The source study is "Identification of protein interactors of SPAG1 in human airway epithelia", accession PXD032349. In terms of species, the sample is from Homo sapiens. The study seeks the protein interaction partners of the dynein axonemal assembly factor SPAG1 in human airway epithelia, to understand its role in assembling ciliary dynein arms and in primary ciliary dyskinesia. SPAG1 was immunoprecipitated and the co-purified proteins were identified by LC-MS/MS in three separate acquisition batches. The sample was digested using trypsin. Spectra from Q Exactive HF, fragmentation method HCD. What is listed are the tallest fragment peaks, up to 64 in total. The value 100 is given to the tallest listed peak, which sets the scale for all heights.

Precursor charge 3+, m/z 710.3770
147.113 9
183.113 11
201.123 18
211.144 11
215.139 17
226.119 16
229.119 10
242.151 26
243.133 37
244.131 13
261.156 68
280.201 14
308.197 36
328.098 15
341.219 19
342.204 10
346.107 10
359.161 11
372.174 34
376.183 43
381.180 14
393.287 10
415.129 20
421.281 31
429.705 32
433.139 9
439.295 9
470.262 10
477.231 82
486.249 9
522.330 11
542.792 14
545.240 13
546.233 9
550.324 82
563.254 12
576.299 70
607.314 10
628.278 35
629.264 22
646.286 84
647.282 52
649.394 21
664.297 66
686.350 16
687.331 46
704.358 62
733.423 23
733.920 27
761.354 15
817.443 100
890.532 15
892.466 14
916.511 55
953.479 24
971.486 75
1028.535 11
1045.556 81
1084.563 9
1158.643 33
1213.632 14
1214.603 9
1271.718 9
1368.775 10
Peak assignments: 147.113 y1, 261.156 y2, 376.183 y3, 477.231 y4, 576.299 y5, 704.358 y6, 817.443 y7, 916.511 y8, 1045.556 y9, 1158.643 y10, 1271.718 y11, 1368.775 y12, 733.423 y13++, 563.254 b5, 664.297 b6, 761.354 b7, 971.486 b9, 1084.563 b10, 244.131 y2-NH3, 686.350 y6-H2O, 687.331 y6-NH3, 1028.535 y9-NH3, 346.107 b3-NH3, 433.139 b4-NH3, 545.240 b5-H2O, 646.286 b6-H2O, 953.479 b9-H2O, 183.113 int(SL-H2O), 201.123 int(SL), 211.144 int(PL), 215.139 int(LT), 229.119 int(EV), 242.151 int(LQ), 243.133 int(IE), 308.197 int(PPL), 341.219 int(VLQ), 342.204 int(IEV), 421.281 int(PPLI), 470.262 int(EVLQ), 550.324 int(PPLIE), 649.394 int(PPLIEV), 733.920 y13++ isotope
Possible identities:
  QSM[Oxidation]SLTPPLIEVLQVTDNK - 99%
Theoretical neutral mass: 2128.1086 Da; Precursor mass error: +0.3 ppm; Explained intensity: 78%; Cleavages seen: 14 of 18; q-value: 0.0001; From protein: Protein kintoun (DNAAF2, Q9NVR5); Position in protein: 645-663; Neutral mass: 2128.109 Da